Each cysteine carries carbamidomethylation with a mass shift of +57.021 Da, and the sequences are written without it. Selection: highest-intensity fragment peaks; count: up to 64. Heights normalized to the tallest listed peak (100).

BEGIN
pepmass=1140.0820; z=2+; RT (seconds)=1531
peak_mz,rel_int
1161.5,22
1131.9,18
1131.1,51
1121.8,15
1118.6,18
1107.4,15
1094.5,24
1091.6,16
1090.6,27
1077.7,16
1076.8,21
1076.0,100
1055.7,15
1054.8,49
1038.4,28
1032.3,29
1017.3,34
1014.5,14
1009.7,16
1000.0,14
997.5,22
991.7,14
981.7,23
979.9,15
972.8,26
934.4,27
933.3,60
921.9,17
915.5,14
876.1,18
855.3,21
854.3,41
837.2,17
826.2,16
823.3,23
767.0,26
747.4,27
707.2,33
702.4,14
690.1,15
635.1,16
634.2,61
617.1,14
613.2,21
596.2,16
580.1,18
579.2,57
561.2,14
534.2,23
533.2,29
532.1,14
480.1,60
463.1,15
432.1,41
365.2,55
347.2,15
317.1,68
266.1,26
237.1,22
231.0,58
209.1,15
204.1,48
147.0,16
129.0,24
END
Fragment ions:
147.0: y1
204.1: y2
317.1: y3
432.1: y4
533.2: y5
634.2: y6
747.4: y7
876.1: y8
933.3: y9
1032.3: y10
1161.5: y11
1076.0: y19(2+)
266.1: b2
365.2: b3
480.1: b4
579.2: b5
707.2: b6
854.3: b7
1017.3: b8
1118.6: b9
702.4: b12(2+)
129.0: y1-H2O
1014.5: y10-H2O
347.2: b3-H2O
463.1: b4-NH3
561.2: b5-H2O
690.1: b6-NH3
837.2: b7-NH3
826.2: a7
1131.1: precursor-H2O(2+)
580.1: b5 13C
635.1: y6 13C
855.3: b7 13C
934.4: y9 13C
Call: KHVDVQFYTEVGEITTDLGK
Certainty: near certain
Modifications: none
Chemical formula: C102H159N25O34
Precursor error: +0.6 ppm
Explained intensity: 64%
Backbone bonds with an ion: 19 of 19
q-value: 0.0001
Species: Drosophila melanogaster
Observed mass: 2278.149 Da
Residues the ladder does not order: none

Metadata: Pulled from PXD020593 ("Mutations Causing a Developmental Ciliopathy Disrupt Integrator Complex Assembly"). Species in the dataset: Drosophila melanogaster and Homo sapiens. Proteins were digested with trypsin. What were the spectra measured on? Orbitrap Fusion. Expect fragment mass errors of up to 0.5 m/z.